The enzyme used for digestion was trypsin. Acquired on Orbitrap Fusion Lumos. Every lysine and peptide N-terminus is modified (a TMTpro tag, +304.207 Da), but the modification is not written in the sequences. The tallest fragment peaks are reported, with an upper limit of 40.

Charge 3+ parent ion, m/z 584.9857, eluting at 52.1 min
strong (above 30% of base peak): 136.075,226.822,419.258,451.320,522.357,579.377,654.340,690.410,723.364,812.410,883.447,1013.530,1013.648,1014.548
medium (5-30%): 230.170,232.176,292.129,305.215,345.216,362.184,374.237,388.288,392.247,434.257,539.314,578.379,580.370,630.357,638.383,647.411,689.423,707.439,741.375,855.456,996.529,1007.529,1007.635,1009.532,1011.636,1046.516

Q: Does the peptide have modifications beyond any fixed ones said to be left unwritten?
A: Yes, the following: deamidation on N3.

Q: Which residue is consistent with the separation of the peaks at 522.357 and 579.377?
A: The distance between the peaks is 57.020, which fits the residue mass of glycine (G), 57.021.

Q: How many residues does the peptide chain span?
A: The peptide is 11 residues long.

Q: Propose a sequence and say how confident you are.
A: SFN(deam)SAAYQGAK
Confidence in the match: confident, 99%

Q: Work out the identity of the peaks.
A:
Y immonium	136.075
internal-YQ	292.129
cleaved tag	305.215
b1	392.247
y1	451.320
y2	522.357
b2	539.314
y3	579.377
b3	654.340
y4-H2O	689.423
y4-NH3	690.410
y4	707.439
b4-H2O	723.364
b4	741.375
b5	812.410
a6	855.456
b6	883.447
b7	1046.516

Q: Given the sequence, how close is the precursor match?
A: Calculated m/z: 584.9853; error: +0.8 ppm.

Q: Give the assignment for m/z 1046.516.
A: m/z 1046.516, ion b7, the first 7 residues (SFNSAAY), charge 1+.

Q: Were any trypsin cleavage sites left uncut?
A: No.

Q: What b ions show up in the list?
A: b1, b2, b3, b4, b5, b6 and b7.